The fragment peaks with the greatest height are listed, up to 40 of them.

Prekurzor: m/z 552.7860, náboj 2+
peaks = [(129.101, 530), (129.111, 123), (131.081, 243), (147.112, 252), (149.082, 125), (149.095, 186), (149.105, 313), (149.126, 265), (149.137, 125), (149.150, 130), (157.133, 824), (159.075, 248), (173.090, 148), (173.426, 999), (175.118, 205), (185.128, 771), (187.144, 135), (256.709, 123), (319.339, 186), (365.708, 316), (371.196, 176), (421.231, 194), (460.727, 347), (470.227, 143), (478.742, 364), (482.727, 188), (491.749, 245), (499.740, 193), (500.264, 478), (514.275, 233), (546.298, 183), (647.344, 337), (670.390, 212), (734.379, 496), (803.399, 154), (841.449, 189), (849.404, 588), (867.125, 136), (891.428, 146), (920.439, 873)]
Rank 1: ALADSTGQK(cm)R
Estimated confidence: leaning
What each peak is: 157.133 is a2 | 175.118 is y1 | 185.128 is b2 | 460.727 is y8^2 | 546.298 is y4 | 647.344 is y5 | 734.379 is y6 | 849.404 is y7 | 920.439 is y8

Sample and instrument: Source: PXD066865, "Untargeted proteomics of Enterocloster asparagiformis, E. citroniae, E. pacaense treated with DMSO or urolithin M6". Recorded for this sample: material: cell lysate; treatment: vehicle (DMSO); time: 4 h. Enzyme: trypsin. The mass spectrometer used for acquisition was Orbitrap Fusion.